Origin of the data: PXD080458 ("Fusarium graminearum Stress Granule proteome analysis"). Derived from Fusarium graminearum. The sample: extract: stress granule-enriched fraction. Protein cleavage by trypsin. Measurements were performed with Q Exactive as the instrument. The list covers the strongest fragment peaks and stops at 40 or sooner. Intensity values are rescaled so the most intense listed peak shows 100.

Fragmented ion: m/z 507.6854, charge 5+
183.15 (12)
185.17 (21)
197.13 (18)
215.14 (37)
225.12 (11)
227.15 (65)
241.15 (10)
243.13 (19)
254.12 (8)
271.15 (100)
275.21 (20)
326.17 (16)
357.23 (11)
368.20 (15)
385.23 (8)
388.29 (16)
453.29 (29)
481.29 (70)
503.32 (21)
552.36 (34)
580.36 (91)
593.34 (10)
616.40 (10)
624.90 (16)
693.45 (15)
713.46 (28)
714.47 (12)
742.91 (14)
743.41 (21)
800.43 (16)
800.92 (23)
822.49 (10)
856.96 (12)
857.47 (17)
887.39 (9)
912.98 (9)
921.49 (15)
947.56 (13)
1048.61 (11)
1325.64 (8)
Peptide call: RNPIVIELDGLEHTFSPIDIKK
Certainty: almost certain
Not ruled out: none found
PTMs: none
Explained intensity: 81%
Cleavages seen: 16 of 21
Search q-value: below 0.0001
Protein: Uncharacterized protein (FUG_LOCUS122077, A0A4U9F712)
Protein positions: 86-107
Protein's organism: Gibberella zeae
Residues whose order the peaks leave open: R1-N2, G10-E12, F15-S16
Assignments: 271.15 [b2], 580.36 [b5], 481.29 [b4], 215.14 [internal IE-CO], 552.36 [a5], 453.29 [a4], 713.46 [y6], 800.92 [y14++ 13C], 743.41 [y13++ 13C], 503.32 [y4], 275.21 [y2], 243.13 [internal IE], 857.47 [y15++ 13C], 800.43 [y14++], 388.29 [y3], 326.17 [internal PID], 368.20 [b3], 921.49 [y16++], 693.45 [b6], 742.91 [y13++], 947.56 [y8], 856.96 [y15++], 357.23 [y6++], 1048.61 [y9], 225.12 [internal IE-H2O], 616.40 [y5], 241.15 [b4++], 593.34 [y10++], 822.49 [b7], 912.98 [y16-NH3++], 254.12 [b2-NH3]